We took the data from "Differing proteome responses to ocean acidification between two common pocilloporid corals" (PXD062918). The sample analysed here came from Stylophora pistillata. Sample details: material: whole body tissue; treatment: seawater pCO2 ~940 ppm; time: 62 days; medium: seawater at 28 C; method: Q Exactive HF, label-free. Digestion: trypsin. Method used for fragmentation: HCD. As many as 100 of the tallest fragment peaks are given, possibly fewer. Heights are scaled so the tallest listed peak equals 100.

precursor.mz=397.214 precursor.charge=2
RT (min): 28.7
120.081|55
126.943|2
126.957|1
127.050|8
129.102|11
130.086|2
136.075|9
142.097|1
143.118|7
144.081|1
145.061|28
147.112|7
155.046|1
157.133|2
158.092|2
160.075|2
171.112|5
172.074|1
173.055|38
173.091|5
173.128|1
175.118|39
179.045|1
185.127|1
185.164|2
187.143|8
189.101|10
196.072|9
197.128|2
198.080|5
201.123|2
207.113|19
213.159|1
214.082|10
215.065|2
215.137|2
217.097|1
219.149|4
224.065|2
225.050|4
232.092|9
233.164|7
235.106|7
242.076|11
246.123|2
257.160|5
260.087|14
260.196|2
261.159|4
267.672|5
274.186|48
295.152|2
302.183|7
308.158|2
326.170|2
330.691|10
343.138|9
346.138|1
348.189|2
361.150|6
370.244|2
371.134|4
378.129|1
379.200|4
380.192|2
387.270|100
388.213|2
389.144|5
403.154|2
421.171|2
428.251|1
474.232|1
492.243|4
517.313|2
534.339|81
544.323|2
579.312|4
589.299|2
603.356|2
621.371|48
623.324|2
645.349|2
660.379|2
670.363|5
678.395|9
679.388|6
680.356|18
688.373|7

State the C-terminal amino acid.
It is arginine (R).

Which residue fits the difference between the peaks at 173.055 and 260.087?
The spacing comes out at 87.032. That corresponds to serine (S), residue mass 87.032.

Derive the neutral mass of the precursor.
The value is 792.413 Da, the product of (m/z − 1.00728) and 2.

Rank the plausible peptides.
DGSFLVR (probable, 95%)

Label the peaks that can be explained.
387.270	y3
534.339	y4
120.081	F immonium
274.186	y2
621.371	y5
175.118	y1
173.055	b2
145.061	a2
207.113	SF-28 internal
260.087	b3
242.076	b3-18
330.691	y6-18^2
232.092	a3
678.395	y6
233.164	FL-28 internal
302.183	y5-18^2
235.106	SF internal
267.672	y4^2
389.144	b4-18
257.160	y2-17
261.159	FL internal
660.379	y6-18
158.092	y1-17
185.164	LV-28 internal
517.313	y4-17
603.356	y5-18
370.244	y3-17
348.189	SFL internal
217.097	SF-18 internal
213.159	LV internal
155.046	b2-18

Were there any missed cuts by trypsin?
No missed sites.

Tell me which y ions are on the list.
y1, y2, y3, y4, y5 and y6.

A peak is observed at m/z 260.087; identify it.
The m/z 260.087 peak is b3, meaning the first 3 residues (DGS), charge 1+.

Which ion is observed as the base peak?
m/z 387.270 corresponds to y3, i.e. the last 3 residues (LVR), charge 1+.